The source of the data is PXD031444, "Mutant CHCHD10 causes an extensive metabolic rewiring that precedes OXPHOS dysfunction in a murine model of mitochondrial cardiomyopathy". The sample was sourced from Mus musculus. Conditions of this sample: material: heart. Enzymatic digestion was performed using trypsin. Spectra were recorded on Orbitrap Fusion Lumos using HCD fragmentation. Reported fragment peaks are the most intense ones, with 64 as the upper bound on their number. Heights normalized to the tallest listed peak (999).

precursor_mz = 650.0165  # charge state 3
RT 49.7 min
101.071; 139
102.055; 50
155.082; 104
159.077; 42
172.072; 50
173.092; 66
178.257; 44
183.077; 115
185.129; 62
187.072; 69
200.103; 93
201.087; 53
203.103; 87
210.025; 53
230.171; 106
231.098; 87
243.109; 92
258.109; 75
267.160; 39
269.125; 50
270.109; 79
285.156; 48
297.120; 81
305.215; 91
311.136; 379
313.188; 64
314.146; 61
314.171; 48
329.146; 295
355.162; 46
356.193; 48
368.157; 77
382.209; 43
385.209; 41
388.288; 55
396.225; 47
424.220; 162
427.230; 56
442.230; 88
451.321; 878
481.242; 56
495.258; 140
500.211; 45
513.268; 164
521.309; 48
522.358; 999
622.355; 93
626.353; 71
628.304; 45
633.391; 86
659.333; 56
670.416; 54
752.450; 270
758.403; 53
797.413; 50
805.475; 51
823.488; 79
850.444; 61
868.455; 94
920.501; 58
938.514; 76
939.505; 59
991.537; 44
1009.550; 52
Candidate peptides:
#1 EAQLALGNAAADATEAK[+304.2071], probability 0.99
Formula: C76[13C]7H139N21[15N]2O30 | Theoretical neutral mass: 1947.0234 Da | Precursor mass error: +2.2 ppm | Cleavages seen: 13 of 16 | Protein match: Laminin subunit gamma-1 (Lamc1, P02468) | Residues: 1405-1421 | Organism: Mus musculus | Neutral mass: 1947.028 Da
Peak labels: 522.358 (y2); 451.321 (y1); 311.136 (b3-H2O); 329.146 (b3); 752.450 (y4); 513.268 (b5); 424.220 (b4-H2O); 495.258 (b5-H2O); 101.071 (immonium Q); 183.077 (b2-H2O); 868.455 (b9); 200.103 (int. AQ); 243.109 (int. GNA); 305.215 (cleaved tag); 442.230 (b4); 231.098 (int. TE); 203.103 (int. TE-CO); 633.391 (y3-H2O); 823.488 (y5); 938.514 (y6); 258.109 (int. AAD); 626.353 (b6); 187.072 (int. AD); 173.092 (a2); 313.188 (int. AQL); 185.129 (int. LA); 314.146 (int. GNAA); 850.444 (b9-H2O); 920.501 (y6-H2O); 201.087 (b2); 1009.550 (y7); 805.475 (y5-H2O); 102.055 (a1); 172.072 (int. GN); 797.413 (b8); 285.156 (int. LGN); 356.193 (int. ALGN); 991.537 (y7-H2O); 159.077 (int. AD-CO)